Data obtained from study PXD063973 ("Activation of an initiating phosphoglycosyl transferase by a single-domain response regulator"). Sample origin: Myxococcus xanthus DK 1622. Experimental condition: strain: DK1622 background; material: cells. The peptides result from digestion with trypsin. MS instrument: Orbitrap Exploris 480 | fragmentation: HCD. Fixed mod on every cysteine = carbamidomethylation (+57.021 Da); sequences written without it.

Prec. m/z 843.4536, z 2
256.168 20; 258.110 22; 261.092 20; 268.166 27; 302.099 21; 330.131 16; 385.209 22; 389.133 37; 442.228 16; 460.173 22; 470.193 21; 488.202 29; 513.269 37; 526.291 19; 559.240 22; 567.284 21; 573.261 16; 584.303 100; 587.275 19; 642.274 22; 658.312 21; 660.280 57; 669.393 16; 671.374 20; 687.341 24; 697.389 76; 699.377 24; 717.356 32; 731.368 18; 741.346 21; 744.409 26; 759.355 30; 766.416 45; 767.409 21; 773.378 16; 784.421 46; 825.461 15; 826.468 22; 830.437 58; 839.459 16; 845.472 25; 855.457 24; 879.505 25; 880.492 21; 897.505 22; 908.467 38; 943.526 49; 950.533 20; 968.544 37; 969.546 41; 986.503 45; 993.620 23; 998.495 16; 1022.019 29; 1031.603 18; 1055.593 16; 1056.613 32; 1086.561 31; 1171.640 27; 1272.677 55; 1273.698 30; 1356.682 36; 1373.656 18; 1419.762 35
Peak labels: b3 +AAI at 256.17; b4 +E at 385.21; b5 +Q at 513.27; b6 +A at 584.30; b7 +I at 697.39; b8 +S at 784.42; b9 +L at 897.51; b10 +A at 968.54; b14 at 1356.68; b6-17 at 567.28; b8-18 at 766.42; b9-18 at 879.51; b10-18 at 950.53; a7 at 669.39; internal ADD at 302.10; internal DDV at 330.13; internal SADD at 389.13; internal AIEQ at 442.23; b10 isotope at 969.55
First choice: AAIEQAISLASADDVVL 99%
Mods: none
Monoisotopic mass: 1684.8883 Da
Precursor mass error: +2.6 ppm
From protein: UDP-N-acetylmuramoyl-L-alanyl-D-glutamate--2,6-diaminopimelate ligase (murE, Q1D0S5)
Protein positions: 456-472
Taxon: Myxococcus xanthus
Observed mass: 1684.893 Da
Specificity: one end was not made by the enzyme
Residues the ladder does not order: A1-I3, S11-D14, V15-L17